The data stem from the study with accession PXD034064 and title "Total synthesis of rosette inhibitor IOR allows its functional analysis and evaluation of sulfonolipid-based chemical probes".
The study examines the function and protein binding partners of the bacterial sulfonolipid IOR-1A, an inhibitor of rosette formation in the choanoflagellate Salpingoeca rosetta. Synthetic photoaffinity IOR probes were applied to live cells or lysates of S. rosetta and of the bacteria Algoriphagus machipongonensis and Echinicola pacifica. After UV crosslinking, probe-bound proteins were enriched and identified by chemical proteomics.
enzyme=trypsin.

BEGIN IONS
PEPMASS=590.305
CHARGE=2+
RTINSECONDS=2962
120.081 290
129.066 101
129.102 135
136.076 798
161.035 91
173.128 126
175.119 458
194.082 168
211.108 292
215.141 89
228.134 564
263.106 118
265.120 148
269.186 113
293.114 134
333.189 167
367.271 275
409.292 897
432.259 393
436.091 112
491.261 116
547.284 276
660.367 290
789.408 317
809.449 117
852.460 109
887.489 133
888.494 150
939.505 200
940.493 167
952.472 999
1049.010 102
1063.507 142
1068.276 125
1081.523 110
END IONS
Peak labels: {"175.119": "y1", "333.189": "y3", "432.259": "y4", "547.284": "y5", "660.367": "y6", "789.408": "y7", "952.472": "y8", "228.134": "b2", "1063.507": "y9-NH3", "211.108": "b2-NH3", "265.120": "internal YE-CO", "293.114": "internal YE", "136.076": "immonium Y"}
Rank 1: VQYELDVASR
Match confidence: 0.99
Formula: C51H82N14O18 | Calculated monoisotopic mass: 1178.5932 Da | Bonds covered: 7 of 9 | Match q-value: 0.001 | Protein: protein-tyrosine-phosphatase (PTSG_11235, F2USU1) | Species: Salpingoeca rosetta | Precursor neutral mass: 1178.595 Da | Order taken from the database: V1-Q2, A8-S9